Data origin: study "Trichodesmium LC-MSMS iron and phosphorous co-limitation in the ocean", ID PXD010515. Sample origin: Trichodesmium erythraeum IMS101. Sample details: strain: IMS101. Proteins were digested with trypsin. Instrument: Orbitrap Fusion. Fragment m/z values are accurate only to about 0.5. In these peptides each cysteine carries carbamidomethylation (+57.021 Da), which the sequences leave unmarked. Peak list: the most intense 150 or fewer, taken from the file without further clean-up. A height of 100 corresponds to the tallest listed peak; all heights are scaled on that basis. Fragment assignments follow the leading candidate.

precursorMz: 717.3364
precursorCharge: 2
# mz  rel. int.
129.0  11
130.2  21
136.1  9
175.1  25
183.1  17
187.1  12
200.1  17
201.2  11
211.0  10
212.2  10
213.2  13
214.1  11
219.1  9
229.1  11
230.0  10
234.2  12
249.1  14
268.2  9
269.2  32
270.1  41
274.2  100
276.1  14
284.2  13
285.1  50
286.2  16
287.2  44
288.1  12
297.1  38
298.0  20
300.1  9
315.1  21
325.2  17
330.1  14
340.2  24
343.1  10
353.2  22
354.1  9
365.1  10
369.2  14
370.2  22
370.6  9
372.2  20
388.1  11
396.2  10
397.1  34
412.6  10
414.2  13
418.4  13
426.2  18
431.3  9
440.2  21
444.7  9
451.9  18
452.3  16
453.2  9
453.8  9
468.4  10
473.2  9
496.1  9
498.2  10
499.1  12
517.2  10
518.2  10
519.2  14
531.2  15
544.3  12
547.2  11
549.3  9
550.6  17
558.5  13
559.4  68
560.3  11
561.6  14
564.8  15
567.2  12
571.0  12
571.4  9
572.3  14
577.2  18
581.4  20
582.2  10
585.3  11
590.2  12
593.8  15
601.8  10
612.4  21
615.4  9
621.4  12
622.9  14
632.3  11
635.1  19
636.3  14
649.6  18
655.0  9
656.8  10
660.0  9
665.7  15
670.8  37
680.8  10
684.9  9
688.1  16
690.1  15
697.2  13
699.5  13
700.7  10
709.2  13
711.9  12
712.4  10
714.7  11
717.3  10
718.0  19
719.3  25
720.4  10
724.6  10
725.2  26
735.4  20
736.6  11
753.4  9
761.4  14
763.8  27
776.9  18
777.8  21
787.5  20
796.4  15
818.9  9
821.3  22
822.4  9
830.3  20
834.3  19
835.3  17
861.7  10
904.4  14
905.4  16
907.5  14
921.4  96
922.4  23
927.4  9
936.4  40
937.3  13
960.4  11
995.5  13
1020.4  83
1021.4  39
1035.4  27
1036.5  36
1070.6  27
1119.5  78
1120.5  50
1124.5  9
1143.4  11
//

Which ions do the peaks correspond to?
y1 (175.1) | y2 (274.2) | y5 (590.2) | y7 (834.3) | y8 (921.4) | y9 (1020.4) | y10 (1119.5) | b2 (315.1) | b3 (414.2) | y3-17 (372.2) | b2-18 (297.1) | b3-18 (396.2) | b3-17 (397.1) | b10-17 (1143.4) | a2 (287.2) | y5-18 or a5 (572.3) | y8 isotope (922.4) | y9 isotope (1021.4) | y10 isotope (1120.5)

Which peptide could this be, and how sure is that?
QWVVSDENSDVR, 0.99